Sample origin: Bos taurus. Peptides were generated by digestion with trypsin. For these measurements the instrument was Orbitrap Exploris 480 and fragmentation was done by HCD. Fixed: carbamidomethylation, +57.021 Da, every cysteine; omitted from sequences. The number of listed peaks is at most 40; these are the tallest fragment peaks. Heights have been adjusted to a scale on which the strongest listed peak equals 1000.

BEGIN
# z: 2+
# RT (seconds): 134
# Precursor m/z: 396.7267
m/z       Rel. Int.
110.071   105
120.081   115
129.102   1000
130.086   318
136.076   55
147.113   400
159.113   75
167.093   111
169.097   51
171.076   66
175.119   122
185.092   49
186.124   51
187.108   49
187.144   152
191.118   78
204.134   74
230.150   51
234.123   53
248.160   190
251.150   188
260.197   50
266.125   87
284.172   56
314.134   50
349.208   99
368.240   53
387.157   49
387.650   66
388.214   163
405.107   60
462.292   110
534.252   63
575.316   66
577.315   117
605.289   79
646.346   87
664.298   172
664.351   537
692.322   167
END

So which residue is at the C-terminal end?
Lysine (K).

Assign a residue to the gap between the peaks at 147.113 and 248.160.
Delta = 101.047; match: threonine (T) (residue mass 101.048).

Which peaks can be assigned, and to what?
y1-H2O 129.10
y1-NH3 130.09
y1 147.11
y2-H2O 230.15
y2 248.16
b3-NH3 314.13
y3 349.21
precursor-NH3^2 388.21
y4 462.29
y5 577.32
b6 646.35
y6 664.35

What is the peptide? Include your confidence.
KSDLTTK
Confidence: very strong

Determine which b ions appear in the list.
b6.

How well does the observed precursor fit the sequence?
Error 0.0 ppm vs. calculated m/z 396.7267.

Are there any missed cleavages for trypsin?
1, C-terminal to K1.

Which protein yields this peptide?
Ras-related protein Rab-1B (RAB1B, Q2HJH2), residues 122 to 128; the same sequence is also encoded elsewhere (other genes: 1).